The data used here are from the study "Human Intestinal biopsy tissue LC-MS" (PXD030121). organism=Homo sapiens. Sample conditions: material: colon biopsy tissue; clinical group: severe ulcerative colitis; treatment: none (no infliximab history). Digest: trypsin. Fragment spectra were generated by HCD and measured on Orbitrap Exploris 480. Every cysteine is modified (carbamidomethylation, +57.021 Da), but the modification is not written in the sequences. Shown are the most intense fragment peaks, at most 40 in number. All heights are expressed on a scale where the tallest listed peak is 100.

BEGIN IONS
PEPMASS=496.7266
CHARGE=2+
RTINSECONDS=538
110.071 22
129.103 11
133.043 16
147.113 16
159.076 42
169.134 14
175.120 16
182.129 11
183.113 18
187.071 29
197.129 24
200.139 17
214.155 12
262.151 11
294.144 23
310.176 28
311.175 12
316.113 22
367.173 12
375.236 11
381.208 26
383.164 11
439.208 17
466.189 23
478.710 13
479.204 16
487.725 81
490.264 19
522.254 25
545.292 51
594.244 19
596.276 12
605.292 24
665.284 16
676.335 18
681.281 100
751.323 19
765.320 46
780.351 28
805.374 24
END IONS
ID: QVCDDISR
Conf.: secure
Could also be: none
Precursor error: -0.7 ppm
Intensity explained: 29%
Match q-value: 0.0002
Source protein: Steroid receptor RNA activator 1 (SRA1, Q9HD15)
Species: Homo sapiens
Measured neutral mass: 991.439 Da
Annotation:
133.043,C(cam) immonium
175.120,y1
200.139,a2
262.151,y2
294.144,y5-18(2+)
375.236,y3
383.164,y6(2+)
487.725,precursor-18(2+)
490.264,y4
605.292,y5
765.320,y6